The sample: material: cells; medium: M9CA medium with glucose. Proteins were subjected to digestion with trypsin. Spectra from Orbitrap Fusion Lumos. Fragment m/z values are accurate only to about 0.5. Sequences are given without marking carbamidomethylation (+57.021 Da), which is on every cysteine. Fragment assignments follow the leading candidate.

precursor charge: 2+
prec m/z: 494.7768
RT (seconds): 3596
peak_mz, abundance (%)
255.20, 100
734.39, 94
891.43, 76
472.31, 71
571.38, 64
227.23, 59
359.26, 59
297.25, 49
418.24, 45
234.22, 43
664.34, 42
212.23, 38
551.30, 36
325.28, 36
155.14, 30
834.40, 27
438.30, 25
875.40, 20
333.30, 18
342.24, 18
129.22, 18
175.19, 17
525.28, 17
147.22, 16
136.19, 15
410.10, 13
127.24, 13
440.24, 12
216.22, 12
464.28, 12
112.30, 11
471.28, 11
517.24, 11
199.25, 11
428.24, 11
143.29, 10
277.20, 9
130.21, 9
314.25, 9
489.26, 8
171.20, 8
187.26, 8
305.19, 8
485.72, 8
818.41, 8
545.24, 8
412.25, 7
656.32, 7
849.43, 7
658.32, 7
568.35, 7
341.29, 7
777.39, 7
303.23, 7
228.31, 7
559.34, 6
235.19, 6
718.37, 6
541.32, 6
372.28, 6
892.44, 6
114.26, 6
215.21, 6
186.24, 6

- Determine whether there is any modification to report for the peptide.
  Nope.

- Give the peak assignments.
  147.22  y1
234.22  y2
333.30  y3
464.28  y4
551.30  y5
664.34  y6
777.39  y7
834.40  y8
418.24  y8++
891.43  y9
155.14  b2
212.23  b3
325.28  b4
438.30  b5
525.28  b6
656.32  b7
129.22  y1-H2O
216.22  y2-H2O
127.24  a2
297.25  a4
485.72  parent-H2O++
892.44  y9 isotope

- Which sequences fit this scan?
  PGGIISMVSK (99%)

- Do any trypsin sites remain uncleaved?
  No.

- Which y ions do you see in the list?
  y1, y2, y3, y4, y5, y6, y7, y8 and y9.

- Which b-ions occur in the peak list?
  b2, b3, b4, b5, b6 and b7.